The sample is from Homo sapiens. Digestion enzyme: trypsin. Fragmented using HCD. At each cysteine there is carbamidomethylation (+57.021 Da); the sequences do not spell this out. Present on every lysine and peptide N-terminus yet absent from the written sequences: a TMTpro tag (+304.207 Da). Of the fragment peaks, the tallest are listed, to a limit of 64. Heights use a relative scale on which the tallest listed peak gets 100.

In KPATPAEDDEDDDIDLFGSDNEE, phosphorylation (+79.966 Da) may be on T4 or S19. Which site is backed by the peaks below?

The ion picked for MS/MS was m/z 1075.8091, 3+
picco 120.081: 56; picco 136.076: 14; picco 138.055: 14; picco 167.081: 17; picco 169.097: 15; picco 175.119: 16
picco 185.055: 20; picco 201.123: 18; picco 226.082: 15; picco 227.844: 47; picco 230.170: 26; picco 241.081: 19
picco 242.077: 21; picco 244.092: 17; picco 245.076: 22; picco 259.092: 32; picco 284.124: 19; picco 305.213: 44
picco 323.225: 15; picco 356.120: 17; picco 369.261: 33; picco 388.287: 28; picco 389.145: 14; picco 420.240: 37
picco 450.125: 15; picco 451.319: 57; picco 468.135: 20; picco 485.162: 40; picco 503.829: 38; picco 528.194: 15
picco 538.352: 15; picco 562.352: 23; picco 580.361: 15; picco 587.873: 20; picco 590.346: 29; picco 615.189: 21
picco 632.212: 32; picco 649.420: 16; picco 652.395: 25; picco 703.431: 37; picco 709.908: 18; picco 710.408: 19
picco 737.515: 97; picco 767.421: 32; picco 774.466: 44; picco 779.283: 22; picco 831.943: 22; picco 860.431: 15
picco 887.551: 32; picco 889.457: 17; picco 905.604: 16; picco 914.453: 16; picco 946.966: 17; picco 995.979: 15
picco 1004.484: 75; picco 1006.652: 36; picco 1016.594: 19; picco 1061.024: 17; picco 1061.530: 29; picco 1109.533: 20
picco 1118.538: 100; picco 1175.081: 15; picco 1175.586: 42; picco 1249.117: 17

Modification at S19 explains b4++ at 503.829, b13++ at 1004.484 and b15++ at 1118.538; modification at T4 does not. The modified site is S19, giving KPATPAEDDEDDDIDLFGS[Phospho]DNEE.

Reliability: 99%
Fragment annotation: 120.08 immonium F, 169.10 internal-PA, 226.08 internal-NE-H2O, 244.09 internal-NE, 245.08 internal-ED, 259.09 y2-H2O, 305.21 intact tag, 369.26 b1++, 503.83 b4++, 528.19 internal-PAEDD, 587.87 b6++, 632.21 y6-H3PO4, 652.40 b7++, 709.91 b8++, 710.41 b8++ isotope, 737.52 b1, 767.42 b9++, 779.28 y7-H3PO4, 831.94 b10++, 889.46 b11++, 905.60 b3, 946.97 b12++, 995.98 b13-NH3++, 1004.48 b13++, 1006.65 b4, 1061.02 b14++, 1061.53 b14++ isotope, 1109.53 b15-H2O++, 1118.54 b15++, 1175.08 b16++